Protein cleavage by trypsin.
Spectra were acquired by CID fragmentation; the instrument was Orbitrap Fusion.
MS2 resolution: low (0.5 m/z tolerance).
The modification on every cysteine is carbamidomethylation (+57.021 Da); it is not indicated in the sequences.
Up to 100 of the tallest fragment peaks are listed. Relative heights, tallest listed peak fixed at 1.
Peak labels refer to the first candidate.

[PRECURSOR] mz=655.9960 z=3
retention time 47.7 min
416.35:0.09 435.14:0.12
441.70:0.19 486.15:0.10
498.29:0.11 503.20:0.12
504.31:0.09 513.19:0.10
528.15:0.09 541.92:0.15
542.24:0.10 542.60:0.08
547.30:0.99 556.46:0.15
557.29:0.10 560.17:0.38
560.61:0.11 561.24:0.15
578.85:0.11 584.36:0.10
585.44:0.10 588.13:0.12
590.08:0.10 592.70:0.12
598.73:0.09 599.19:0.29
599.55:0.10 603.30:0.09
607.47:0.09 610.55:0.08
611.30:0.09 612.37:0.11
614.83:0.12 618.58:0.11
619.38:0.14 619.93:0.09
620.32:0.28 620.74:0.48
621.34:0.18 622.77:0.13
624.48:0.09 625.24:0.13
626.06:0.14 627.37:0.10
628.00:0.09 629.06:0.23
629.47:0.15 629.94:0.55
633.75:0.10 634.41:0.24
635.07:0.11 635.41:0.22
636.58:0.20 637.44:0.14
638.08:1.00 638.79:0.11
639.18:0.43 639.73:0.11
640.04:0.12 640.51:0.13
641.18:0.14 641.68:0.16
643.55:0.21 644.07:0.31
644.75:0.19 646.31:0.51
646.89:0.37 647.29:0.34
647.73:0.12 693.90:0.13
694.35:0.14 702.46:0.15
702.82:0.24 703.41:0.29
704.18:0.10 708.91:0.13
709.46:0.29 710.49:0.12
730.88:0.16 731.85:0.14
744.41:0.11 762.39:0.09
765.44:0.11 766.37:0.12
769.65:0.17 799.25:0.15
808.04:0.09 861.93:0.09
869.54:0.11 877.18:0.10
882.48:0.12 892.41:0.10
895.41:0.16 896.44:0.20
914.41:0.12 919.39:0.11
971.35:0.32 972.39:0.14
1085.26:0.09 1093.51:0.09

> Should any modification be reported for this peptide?
The answer is no.

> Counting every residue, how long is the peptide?
Its length is 17 residues.

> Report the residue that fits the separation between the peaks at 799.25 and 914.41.
Peak-to-peak difference 115.16; matches aspartate (D), residue mass 115.03.

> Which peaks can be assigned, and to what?
m/z 486.15: y8(2+)
m/z 498.29: b9(2+)
m/z 542.24: b5
m/z 584.36: b11(2+)
m/z 769.65: y13(2+)
m/z 799.25: y6
m/z 882.48: b8
m/z 914.41: y7
m/z 919.39: y16(2+)
m/z 971.35: y8
m/z 972.39: y8 isotope

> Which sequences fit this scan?
KGKDLLQVIGDCGDEYR
P(correct): 99%
Close rivals: none in contention

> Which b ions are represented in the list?
b5, b8, b9 and b11.

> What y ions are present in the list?
y6, y7, y8, y13 and y16.

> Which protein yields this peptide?
(thale cress) hypothetical protein (AT9943_LOCUS7852, A0A7G2EEC1), residues 366 to 382; the same sequence is also encoded elsewhere (other genes: 4).

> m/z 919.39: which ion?
m/z 919.39 = y16(2+); the last 16 residues (GKDLLQVIGDCGDEYR), charge 2+.